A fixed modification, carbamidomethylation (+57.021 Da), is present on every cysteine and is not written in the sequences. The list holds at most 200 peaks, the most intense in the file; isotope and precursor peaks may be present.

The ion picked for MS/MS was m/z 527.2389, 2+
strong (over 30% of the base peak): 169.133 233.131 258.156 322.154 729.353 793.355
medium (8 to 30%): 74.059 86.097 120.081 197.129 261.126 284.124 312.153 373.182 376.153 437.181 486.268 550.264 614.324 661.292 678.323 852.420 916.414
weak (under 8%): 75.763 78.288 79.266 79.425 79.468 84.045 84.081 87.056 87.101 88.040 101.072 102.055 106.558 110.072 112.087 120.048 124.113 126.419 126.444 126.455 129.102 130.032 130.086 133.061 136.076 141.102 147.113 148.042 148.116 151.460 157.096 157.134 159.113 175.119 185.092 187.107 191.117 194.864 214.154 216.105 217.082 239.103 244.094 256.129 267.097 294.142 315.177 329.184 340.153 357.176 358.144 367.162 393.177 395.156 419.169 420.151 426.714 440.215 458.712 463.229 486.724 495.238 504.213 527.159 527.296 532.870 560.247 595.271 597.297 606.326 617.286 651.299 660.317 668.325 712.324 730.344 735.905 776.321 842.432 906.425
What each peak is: y1 = 175.119; y2 = 322.154; y3 = 437.181; y4 = 550.264; y5 = 678.323; y6 = 793.355; y7 = 906.425; b2 = 261.126; b3 = 376.153; b4 = 504.213; y2-CH4SO = 258.156; y3-CH4SO = 373.182; y3-H2O = 419.169; y3-NH3 = 420.151; y4-CH4SO = 486.268; y5-CH4SO = 614.324; y5-H2O = 660.317; y5-NH3 = 661.292; y6-CH4SO = 729.353; y6-NH3 = 776.321; y7-CH4SO = 842.432; b2-CH4SO = 197.129; b3-CH4SO = 312.153; b3-H2O = 358.144; b4-CH4SO = 440.215; b6-CH4SO = 668.325; a1 = 120.048; a2 = 233.131; parent-CH4SO^2 = 495.238; int. DQ = 244.094; int. LDQ = 357.176; imm Q-NH3 = 84.045; imm L/I = 86.097; imm D = 88.040; imm Q = 101.072; imm R-NH3 = 112.087; imm L/I+i = 87.101
Possible peptides:
1. M(ox)LDQIDM(ox)R - 99%
Modifications: oxidation on M1 and oxidation on M7; Explained intensity: 70%; Bonds covered: 7 of 7; Observed mass: 1052.463 Da

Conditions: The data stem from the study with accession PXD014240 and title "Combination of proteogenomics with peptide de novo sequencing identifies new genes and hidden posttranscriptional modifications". Sample origin: Sordaria macrospora. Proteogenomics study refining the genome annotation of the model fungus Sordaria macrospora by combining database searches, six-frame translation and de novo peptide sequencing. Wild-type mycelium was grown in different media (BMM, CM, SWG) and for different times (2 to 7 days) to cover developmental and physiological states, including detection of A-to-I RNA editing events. The sample: strain: R19027 (wild type); genotype: wild type; genome: PRJNA391581; material: mycelium; time: 7 days; medium: BMM liquid medium; method: trypsin digestion, pH 8. For digestion, trypsin was used.